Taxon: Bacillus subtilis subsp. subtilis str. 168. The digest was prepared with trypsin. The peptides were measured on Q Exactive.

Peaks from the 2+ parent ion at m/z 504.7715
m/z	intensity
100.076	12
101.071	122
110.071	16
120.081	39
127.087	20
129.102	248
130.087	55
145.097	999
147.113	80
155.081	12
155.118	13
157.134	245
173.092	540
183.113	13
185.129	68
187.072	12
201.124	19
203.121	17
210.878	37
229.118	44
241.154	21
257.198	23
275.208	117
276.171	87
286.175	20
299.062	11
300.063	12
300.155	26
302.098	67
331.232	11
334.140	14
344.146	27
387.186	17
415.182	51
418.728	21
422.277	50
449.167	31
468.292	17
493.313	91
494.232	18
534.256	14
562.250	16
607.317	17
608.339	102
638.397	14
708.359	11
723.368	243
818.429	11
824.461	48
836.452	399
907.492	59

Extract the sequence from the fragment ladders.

From precursor m/z 504.7715 and charge 2+, the neutral mass comes to 1007.528 Da.

Starting from water plus a proton (19.018), the y series reads from the C-terminus:
y1 147.113: +128.095 = K
y2 275.208: +128.095 = K
y3 422.277: +147.069 = F
y4 493.313: +71.036 = A
y5 608.339: +115.026 = D
y6 723.368: +115.029 = D
y7 836.452: +113.084 = L/I
y8 907.492: +71.040 = A
The last y ion falls 101.04 short of MH+, which corresponds to T

Start at 1.007 (a proton) and follow the b series from the N-terminus:
b2 173.092: +172.085 = a gap (could be A + T, in either order)
b3 286.175: +113.083 = L/I

The match is TALDDAFKK (calculated mass 1007.529 Da). The mass differences alone cannot distinguish L from I.

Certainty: 99%
Ions assigned:
120.08 → imm F
129.10 → y1-18
130.09 → y1-17
145.10 → a2
147.11 → y1
155.08 → b2-18
157.13 → internal-AL-28
173.09 → b2
185.13 → internal-AL
187.07 → internal-DA
201.12 → internal-LD-28
229.12 → internal-LD
257.20 → y2-18
275.21 → y2
276.17 → internal-FK
286.18 → b3
300.16 → internal-ALD
302.10 → internal-DDA
334.14 → internal-DAF
344.15 → internal-LDD
415.18 → internal-ALDD
418.73 → y7^2
422.28 → y3
449.17 → internal-DDAF
493.31 → y4
608.34 → y5
723.37 → y6
836.45 → y7
907.49 → y8